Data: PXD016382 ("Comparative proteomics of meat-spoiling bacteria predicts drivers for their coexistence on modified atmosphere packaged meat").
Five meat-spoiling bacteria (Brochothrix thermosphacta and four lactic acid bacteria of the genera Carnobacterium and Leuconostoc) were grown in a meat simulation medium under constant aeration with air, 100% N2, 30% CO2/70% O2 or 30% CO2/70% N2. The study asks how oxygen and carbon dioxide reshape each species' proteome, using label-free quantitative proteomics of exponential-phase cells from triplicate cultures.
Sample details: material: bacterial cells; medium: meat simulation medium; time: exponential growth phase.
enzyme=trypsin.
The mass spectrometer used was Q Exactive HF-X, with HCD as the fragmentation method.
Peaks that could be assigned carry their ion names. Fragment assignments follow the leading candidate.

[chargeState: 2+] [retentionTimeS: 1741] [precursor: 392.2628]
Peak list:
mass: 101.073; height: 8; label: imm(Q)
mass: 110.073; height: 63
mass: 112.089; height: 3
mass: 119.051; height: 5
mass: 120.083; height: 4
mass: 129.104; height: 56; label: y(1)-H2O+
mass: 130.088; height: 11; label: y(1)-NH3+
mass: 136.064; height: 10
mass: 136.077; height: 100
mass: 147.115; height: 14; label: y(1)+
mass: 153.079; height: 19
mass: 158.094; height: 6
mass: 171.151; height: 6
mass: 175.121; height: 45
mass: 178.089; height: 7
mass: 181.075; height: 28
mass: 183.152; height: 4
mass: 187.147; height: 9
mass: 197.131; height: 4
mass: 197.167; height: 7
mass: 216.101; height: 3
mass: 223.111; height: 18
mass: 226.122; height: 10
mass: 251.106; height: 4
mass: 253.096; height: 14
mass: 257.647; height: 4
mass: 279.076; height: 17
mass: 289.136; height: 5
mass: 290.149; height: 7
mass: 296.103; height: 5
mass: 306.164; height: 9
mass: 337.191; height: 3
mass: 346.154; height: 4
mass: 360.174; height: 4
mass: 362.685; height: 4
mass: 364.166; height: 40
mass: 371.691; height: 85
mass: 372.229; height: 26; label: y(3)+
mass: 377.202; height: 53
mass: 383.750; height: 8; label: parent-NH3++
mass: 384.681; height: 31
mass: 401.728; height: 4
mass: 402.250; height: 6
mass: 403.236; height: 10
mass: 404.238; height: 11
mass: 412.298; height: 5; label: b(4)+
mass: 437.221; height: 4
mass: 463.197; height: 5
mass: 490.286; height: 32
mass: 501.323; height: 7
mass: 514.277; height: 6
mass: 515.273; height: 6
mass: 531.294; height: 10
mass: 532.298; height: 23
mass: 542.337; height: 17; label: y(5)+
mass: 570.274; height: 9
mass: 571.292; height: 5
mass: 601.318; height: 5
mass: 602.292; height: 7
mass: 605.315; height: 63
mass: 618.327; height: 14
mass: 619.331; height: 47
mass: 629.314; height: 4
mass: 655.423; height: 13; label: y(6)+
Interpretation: KIGLPQK
Posterior probability: 0.90
Competing matches: n/a
Modifications: none
Molecular formula: C36H66N10O9
Calculated mass: 782.5014 Da
Precursor mass error: +12.3 ppm
Bond coverage: 4 of 6
Measured neutral mass: 782.511 Da
Stretches of unproven order: G3-L4, P5-Q6